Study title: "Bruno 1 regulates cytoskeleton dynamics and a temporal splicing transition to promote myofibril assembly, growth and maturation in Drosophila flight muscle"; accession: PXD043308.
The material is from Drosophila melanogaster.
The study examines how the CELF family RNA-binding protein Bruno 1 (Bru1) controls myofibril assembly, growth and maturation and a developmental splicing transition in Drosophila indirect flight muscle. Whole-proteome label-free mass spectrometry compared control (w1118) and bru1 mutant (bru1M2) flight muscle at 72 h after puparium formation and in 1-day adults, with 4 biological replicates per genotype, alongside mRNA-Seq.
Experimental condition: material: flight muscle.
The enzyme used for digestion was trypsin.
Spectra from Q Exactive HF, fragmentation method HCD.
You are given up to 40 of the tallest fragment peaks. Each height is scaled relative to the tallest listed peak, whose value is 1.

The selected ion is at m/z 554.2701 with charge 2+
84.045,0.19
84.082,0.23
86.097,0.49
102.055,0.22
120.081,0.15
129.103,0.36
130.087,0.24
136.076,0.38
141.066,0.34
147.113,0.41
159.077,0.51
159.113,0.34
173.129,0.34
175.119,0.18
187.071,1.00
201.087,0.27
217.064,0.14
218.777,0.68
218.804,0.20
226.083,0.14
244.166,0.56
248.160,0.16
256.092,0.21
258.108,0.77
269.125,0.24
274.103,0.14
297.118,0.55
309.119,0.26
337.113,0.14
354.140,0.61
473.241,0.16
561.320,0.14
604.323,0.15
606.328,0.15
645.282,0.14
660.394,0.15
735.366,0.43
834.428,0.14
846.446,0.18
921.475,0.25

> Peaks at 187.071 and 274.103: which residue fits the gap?
Gap 87.032: serine (S), residue mass 87.032.

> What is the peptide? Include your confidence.
- GESVENTFPK [near certain]

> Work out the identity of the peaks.
84.045 (imm. E-H2O); 84.082 (imm. K-NH3); 102.055 (imm. E); 120.081 (imm. F); 129.103 (y1-H2O); 130.087 (y1-NH3); 147.113 (y1); 159.077 (a2); 187.071 (b2); 244.166 (y2); 256.092 (b3-H2O); 274.103 (b3); 606.328 (y5); 735.366 (y6); 834.428 (y7); 921.475 (y8)